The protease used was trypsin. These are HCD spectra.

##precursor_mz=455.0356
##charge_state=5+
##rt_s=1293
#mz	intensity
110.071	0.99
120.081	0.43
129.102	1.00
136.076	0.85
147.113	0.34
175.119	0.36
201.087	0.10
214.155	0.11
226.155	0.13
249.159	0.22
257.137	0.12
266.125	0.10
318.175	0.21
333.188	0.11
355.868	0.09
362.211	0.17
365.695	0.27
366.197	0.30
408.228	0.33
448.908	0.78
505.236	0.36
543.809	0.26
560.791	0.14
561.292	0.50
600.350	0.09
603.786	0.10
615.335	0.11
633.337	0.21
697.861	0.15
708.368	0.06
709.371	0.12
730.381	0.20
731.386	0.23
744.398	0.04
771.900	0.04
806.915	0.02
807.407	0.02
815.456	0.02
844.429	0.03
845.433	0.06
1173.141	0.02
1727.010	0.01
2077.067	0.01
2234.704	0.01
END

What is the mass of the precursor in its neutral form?
Take the m/z, subtract 1.00728, multiply what remains by 5, and you get 2270.142 Da.

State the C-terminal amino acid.
Arginine, symbol R.

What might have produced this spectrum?
HQKHQAFEAELHANADRIR
Certainty: 99%

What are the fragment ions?
y1+ +R 175.119, y7+ 815.456, y7++ 408.228, y8+++ +H 318.175, y9+++ +L 355.868, y11++ +AE 633.337, y12++ +E 697.861, y14++ +AF 806.915, b2+ +HQ 266.125, b6+ 730.381, b6++ 365.695, b10++ 603.786, b4-H2O++ 257.137, imm. H 110.071, imm. F 120.081

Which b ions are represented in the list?
b2, b6 and b10.

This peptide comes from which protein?
Spectrin alpha chain, non-erythrocytic 1 (SPTAN1, Q13813), residues 1589 to 1607.